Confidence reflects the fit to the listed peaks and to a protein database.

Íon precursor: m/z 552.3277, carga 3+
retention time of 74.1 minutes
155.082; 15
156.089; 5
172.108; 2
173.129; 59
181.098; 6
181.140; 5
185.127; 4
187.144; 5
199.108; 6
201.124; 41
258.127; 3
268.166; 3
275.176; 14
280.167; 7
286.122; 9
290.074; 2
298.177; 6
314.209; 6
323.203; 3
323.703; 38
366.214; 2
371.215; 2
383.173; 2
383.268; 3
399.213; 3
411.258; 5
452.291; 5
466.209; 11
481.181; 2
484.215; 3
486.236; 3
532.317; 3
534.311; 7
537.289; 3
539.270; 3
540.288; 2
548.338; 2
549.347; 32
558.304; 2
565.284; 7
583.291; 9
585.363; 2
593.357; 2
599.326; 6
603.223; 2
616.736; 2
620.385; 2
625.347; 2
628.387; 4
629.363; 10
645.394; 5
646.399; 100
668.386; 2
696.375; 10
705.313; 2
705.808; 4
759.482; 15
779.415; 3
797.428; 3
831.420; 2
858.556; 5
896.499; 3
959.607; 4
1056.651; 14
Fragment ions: 181.140 = y1 +R[+6.0201] | 452.291 = y4 +GLT | 549.347 = y5 +P | 275.176 = y5^2+ | 646.399 = y6 +P | 323.703 = y6^2+ | 759.482 = y7 +I | 858.556 = y8 +V | 959.607 = y9 +T | 1056.651 = y10 +P | 201.124 = b2 +TV | 314.209 = b3 +I | 411.258 = b4 +P | 599.326 = b6 +GM | 696.375 = b7 +P | 797.428 = b8 +T | 896.499 = b9 +V | 532.317 = y5-NH3 | 628.387 = y6-H2O | 629.363 = y6-NH3 | 779.415 = b8-H2O | 173.129 = a2 | 383.268 = a4 | 668.386 = a7 | 155.082 = int PG | 181.098 = int PT-H2O | 199.108 = int PT | 268.166 = int IPG | 280.167 = int PTV-H2O | 286.122 = int PGM | 298.177 = int PTV | 383.173 = int PGMP | 583.291 = int PGMPTV
Shortlist:
#1 TVIPGMPTVIPPGLTR[+6.0201] - 0.99
Formula: C69[13C]6H129N19O20S
Calculated mass: 1653.9583 Da
Bonds covered: 11 of 15
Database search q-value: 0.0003
Species: Homo sapiens
Observed mass: 1653.961 Da

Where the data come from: Taxonomy: Homo sapiens. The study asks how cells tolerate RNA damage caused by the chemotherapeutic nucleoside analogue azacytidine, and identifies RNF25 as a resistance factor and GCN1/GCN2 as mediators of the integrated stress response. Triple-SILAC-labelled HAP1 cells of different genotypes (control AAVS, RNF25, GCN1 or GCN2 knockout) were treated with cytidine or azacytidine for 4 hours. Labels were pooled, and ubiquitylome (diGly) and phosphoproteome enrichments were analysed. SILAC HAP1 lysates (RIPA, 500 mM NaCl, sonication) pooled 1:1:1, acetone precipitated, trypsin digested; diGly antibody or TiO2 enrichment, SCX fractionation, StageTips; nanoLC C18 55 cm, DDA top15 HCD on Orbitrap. Experimental condition: strain: HAP1; material: cells; dose: 5 µM; time: 4 hours; extract: diGly (ubiquitin remnant) peptide enrichment. Digestion was done with trypsin. The fragmentation method was HCD, and the measurements were made on Q Exactive Plus.